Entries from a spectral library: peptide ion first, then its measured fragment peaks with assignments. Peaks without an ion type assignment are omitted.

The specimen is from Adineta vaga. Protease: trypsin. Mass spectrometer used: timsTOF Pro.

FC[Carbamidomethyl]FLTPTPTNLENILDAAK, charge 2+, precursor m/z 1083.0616
308.105 123 b2
344.198 40 int(FLT-H2O)
362.206 54 int(FLT)
404.217 18 y4
427.184 26 a3
455.175 250 b3
517.300 36 y5
522.238 46 int(C[Carbamidomethyl]FLT)
540.263 97 a4
568.258 204 b4
641.315 76 a5
649.855 21 y12(2+)
651.298 285 b5-H2O
669.307 495 b5
744.427 23 y7
748.352 33 b6-H2O
766.364 18 b6
849.396 30 b7-H2O
867.403 98 b7
873.466 35 y8
1298.698 109 y12
1399.746 23 y13
1478.788 36 y14-H2O
1496.799 382 y14
1597.844 192 y15
1710.929 41 y16
1839.993 26 y17-H2O
1858.000 102 y17
2165.094 999 precursor
Conf.: very strong, 99%

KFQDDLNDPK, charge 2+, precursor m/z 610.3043
226.156 34 y2-H2O
227.136 22 y2-NH3
244.165 370 y2
276.172 29 b2
404.227 71 b3
472.207 67 int(QDDL)
519.257 83 b4
586.324 110 y5
617.255 93 b5-NH3
634.284 116 b5
701.350 68 y6
719.377 47 a6
747.368 55 b6
816.377 225 y7
844.393 22 b7-NH3
861.412 110 b7
927.413 61 y8-NH3
944.430 254 y8
959.409 89 b8-NH3
976.441 676 b8
1091.495 284 y9
1219.597 999 precursor
Conf.: very strong, 99%

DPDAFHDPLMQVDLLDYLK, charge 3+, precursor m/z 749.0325
399.150 57 b4
489.787 91 y8(2+)
495.719 94 b9-H2O(2+)
504.728 137 b9(2+)
538.288 347 y4
610.816 132 y10-NH3(2+)
651.375 451 y5
683.275 69 b6
741.320 225 b13(2+)
764.458 185 y6
798.305 427 b7
850.444 67 y14(2+)
877.346 61 b8-H2O
879.482 999 y7
895.353 314 b8
978.550 668 y8
980.451 402 a9
1008.442 336 b9
1089.584 99 y9-NH3
1106.607 414 y9
1139.487 643 b10
1267.543 758 b11
1366.612 142 b12
1447.779 204 y12
2033.006 111 y17
2113.065 70 y18-NH3
Conf.: very strong, 99%

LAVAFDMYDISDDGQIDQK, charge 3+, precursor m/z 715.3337
284.199 70 b3
334.142 96 int(AFD)
355.235 57 b4
373.170 63 y3-NH3
390.199 261 y3
410.140 61 int(DMY)
431.177 48 int(DISD)
433.211 128 int(VAFD)
502.306 58 b5
503.285 225 y4
525.163 168 int(DMYD)
599.315 112 b6-H2O
617.330 218 b6
631.348 68 y5
671.337 69 y6-NH3
688.363 411 y6
720.378 100 a7
748.370 578 b7
785.367 103 y7-H2O
803.391 387 y7
901.386 67 y8-NH3
911.436 55 b8
918.416 424 y8
987.437 72 y9-H2O
1005.446 999 y9
1026.458 428 b9
1118.540 183 y10
1233.566 86 y11
Conf.: very strong, 99%

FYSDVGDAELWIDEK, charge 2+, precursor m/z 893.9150
283.144 392 a2
302.135 110 int(SDV)
311.138 173 b2
366.130 64 int(YSD)
391.182 199 y3
398.172 131 b3
465.199 89 int(YSDV)
495.190 127 b4-H2O
504.269 297 y4
513.199 424 b4
584.274 296 a5
594.254 59 b5-H2O
612.268 244 b5
669.293 96 b6
690.348 481 y5
738.847 73 y13(2+)
766.308 60 b7-H2O
784.312 146 b7
803.426 285 y6
932.471 229 y7
984.397 58 b9
1003.504 222 y8
1097.478 128 b10
1118.538 148 y9
1175.557 999 y10
1274.627 186 y11
1389.651 168 y12
1476.686 245 y13
1639.745 100 y14
1786.819 649 precursor
Conf.: very strong, 99%